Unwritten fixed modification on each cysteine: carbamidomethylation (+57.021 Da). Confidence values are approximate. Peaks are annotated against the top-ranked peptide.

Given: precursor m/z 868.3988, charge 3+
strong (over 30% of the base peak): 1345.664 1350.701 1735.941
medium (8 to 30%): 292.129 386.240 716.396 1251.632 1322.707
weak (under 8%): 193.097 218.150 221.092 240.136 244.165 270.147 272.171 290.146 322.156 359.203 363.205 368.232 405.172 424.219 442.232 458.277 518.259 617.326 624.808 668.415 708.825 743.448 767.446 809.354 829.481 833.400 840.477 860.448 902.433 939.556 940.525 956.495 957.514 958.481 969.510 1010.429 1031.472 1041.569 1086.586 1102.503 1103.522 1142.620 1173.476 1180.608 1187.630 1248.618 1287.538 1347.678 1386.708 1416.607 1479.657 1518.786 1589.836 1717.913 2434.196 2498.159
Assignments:
290.146	y2
405.172	y3
518.259	y4
617.326	y5
716.396	y6
829.481	y7
1086.586	y9
1187.630	y10
809.354	b8
1010.429	b10
1173.476	b11
1287.538	b12
940.525	y8-NH3
Candidates, best first:
#1 GIDEEGHASNYNETEQIVVLN(deam)DR: 90%
Modifications: deamidation on N21 | Chemical formula: C108H167N31O44 | Precursor error: -1.4 ppm | Explained intensity: 12% | Order taken from the database: G1-A8, S9-N10, E15-Q16, D22-R23

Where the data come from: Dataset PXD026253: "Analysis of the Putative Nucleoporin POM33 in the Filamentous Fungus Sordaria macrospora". The sample was sourced from Sordaria macrospora. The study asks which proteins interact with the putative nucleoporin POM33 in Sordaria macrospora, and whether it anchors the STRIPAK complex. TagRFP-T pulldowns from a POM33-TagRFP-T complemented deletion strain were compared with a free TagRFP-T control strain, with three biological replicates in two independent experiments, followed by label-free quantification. Protein cleavage by trypsin. Recorded on Q Exactive HF. Processing: isotope clusters collapsed and converted to charge 1; other peaks left as measured.